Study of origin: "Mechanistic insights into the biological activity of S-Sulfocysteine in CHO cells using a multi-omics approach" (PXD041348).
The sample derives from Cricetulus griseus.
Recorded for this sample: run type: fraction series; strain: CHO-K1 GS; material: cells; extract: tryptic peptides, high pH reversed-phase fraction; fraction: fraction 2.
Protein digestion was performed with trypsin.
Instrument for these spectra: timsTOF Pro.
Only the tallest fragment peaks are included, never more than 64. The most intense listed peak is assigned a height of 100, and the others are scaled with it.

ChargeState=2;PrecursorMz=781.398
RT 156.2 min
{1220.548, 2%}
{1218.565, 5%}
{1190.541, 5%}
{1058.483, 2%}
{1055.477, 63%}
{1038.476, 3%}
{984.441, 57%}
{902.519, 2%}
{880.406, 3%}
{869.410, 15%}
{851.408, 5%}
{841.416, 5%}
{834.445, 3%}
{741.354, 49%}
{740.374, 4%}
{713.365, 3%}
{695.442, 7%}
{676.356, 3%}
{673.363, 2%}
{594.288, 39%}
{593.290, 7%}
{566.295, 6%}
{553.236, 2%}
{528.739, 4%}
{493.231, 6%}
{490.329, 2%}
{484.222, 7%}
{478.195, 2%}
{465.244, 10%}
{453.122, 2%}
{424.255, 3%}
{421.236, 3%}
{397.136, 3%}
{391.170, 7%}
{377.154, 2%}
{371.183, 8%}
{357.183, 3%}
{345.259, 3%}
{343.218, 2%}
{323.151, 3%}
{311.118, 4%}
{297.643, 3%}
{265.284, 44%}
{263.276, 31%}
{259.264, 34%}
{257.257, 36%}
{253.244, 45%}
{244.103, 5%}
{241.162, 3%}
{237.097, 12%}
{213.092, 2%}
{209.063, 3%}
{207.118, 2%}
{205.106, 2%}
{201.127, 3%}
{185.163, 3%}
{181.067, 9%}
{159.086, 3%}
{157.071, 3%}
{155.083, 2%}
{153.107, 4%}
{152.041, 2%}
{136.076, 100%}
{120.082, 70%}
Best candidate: [+304.2071]-C[+57.0215]EFQDAYVLL, 98%
Modified residues: a TMTpro tag on the N-terminus and carbamidomethylation on C1; Calculated mass: 1560.7819 Da; Explained intensity: 54%; Bond coverage: 6 of 9; Precursor neutral mass: 1560.781 Da; Peptide ends: one end was not made by the enzyme; Order taken from the database: Y7-L10
Ions assigned: 120.082 [imm F], 136.076 [imm Y], 465.244 [b1], 478.195 [int QDAY], 566.295 [a2], 594.288 [b2], 713.365 [a3], 741.354 [b3], 841.416 [a4], 851.408 [b4-H2O], 869.410 [b4], 984.441 [b5], 1055.477 [b6]